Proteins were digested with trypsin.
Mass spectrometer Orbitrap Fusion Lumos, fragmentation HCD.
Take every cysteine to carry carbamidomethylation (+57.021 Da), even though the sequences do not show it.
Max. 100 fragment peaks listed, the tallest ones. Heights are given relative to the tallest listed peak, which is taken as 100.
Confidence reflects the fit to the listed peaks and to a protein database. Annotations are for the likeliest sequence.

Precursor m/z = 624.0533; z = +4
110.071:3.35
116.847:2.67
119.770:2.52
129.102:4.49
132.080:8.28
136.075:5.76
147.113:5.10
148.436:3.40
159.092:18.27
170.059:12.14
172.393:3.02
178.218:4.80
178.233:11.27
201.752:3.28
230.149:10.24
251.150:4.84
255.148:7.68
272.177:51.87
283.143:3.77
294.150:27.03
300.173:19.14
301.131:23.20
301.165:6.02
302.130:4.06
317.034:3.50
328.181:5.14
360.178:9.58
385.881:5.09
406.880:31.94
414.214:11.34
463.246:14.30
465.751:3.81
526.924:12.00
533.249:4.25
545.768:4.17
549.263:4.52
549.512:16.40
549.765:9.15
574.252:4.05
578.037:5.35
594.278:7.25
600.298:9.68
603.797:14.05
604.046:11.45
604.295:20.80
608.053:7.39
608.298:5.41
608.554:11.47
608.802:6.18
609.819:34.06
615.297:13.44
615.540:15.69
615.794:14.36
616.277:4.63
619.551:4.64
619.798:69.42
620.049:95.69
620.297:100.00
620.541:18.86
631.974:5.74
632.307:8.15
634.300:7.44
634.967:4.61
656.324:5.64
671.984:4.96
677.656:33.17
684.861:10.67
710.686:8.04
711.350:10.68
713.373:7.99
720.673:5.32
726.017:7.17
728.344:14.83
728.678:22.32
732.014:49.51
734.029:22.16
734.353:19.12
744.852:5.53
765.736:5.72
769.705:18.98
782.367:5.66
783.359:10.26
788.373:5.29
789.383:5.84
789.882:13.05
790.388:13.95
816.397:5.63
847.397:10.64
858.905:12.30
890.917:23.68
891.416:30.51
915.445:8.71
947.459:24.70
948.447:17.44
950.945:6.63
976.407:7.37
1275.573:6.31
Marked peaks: 620.297 parent-NH3++++ 13C2, 620.049 parent-NH3++++ 13C, 619.798 parent-NH3++++, 272.177 a2, 732.014 y19+++, 609.819 y10++, 677.656 y18+++, 406.880 y10+++, 891.416 y16++ 13C, 294.150 y2, 947.459 y17++, 890.917 y16++, 301.131 internal YH, 734.029 b19+++, 300.173 b2, 769.705 y20+++, 159.092 imm W, 790.388 y14++ 13C, 789.882 y14++, 526.924 y14+++, 414.214 internal IYH, 847.397 y15++, 230.149 y2-CH4SO, 600.298 b4, 360.178 y6++, 915.445 b7, 632.307 y17+++ 13C, 713.373 b5, 608.053 parent-CH4SO++++, 594.278 y16+++, 1275.573 b11, 136.075 imm Y, 631.974 y17+++, 328.181 y6-CH4SO++, 147.113 y1, 251.150 internal HL, 619.551 parent-H2O++++, 549.263 b14+++, 129.102 y1-H2O, 110.071 imm H
What it could be:
1) WIYHLSDGSTDLRTEGRPDM[Oxidation]K (0.99)
Modifications: oxidation on M20 | Elemental formula: C107H165N31O36S | Explained intensity: 64% | Cleavages seen: 12 of 20 | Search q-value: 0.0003